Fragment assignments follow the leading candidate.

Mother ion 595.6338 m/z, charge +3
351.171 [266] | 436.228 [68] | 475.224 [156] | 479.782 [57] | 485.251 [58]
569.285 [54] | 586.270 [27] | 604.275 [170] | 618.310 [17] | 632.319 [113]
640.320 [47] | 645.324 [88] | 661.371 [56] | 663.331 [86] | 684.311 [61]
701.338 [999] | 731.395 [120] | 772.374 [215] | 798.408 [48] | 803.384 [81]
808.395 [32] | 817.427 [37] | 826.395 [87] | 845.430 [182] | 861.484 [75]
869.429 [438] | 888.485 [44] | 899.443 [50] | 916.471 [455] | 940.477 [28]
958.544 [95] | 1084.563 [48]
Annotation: 701.34 -> y5+, 351.17 -> y5++, 772.37 -> y6+ +A, 869.43 -> y7+ +P, 940.48 -> y8+ +A, 485.25 -> b4+, 632.32 -> b5+ +F, 731.40 -> b6+ +V, 845.43 -> b7+ +N, 916.47 -> b8+ +A, 1084.56 -> b10+ +PA, 586.27 -> y4-H2O+, 684.31 -> y5-NH3+, 899.44 -> b8-NH3+
Possible peptides: {"LYAHFVNAPAPEWNR": 0.99}
Elemental formula: C84H117N23O21; Precursor mass error: +0.1 ppm; Share of listed intensity explained: 70%; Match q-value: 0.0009; Precursor neutral mass: 1783.880 Da

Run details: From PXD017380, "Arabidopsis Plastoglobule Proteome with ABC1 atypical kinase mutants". Organism of origin: Arabidopsis thaliana. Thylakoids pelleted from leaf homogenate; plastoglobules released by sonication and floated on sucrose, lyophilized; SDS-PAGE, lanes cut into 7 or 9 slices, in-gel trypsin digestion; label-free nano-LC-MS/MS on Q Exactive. Sample details: strain: Col-0; time: 2.5 weeks growth; medium: soil, 16 hour photoperiod. The digestion used trypsin. Analysis was carried out on Q Exactive.